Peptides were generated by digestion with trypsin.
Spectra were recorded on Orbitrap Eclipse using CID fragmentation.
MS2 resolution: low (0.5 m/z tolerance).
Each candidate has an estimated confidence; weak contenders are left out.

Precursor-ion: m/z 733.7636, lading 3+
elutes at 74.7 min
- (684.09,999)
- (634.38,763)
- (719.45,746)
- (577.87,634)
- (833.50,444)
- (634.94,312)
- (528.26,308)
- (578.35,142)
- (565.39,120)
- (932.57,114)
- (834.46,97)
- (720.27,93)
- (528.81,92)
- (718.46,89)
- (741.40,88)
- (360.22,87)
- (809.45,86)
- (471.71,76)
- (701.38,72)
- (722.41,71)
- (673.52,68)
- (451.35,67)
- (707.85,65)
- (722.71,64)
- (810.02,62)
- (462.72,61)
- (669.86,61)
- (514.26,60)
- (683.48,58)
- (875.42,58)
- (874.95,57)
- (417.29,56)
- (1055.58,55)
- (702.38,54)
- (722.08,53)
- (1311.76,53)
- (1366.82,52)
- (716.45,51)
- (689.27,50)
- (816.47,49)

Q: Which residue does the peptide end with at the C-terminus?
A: Lysine (K).

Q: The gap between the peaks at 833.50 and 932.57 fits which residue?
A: Spacing 99.07 -> valine (V), residue mass 99.07.

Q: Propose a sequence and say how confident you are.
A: [TMTpro]-HGDAISGLVLVNPGNK[TMTpro]
Posterior probability: 99%
Next best: none found

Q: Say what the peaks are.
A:
* 360.22 = y4²⁺
* 417.29 = y5²⁺
* 451.35 = y1
* 471.71 = b7²⁺
* 528.26 = b8²⁺
* 565.39 = y2
* 577.87 = b9²⁺
* 634.38 = b10²⁺
* 684.09 = b11²⁺
* 719.45 = y4
* 720.27 = y4 isotope
* 741.40 = b12²⁺
* 809.45 = b14-NH3²⁺ or b14-H2O²⁺
* 816.47 = y5-NH3
* 833.50 = y5
* 834.46 = y5 isotope
* 874.95 = b15²⁺
* 932.57 = y6
* 1055.58 = b8
* 1366.82 = b11

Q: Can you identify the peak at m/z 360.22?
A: At m/z 360.22: y4²⁺, corresponding to the last 4 residues (PGNK), charge 2+.

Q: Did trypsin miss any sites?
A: No.

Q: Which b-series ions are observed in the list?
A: b7, b8, b9, b10, b11, b12 and b15.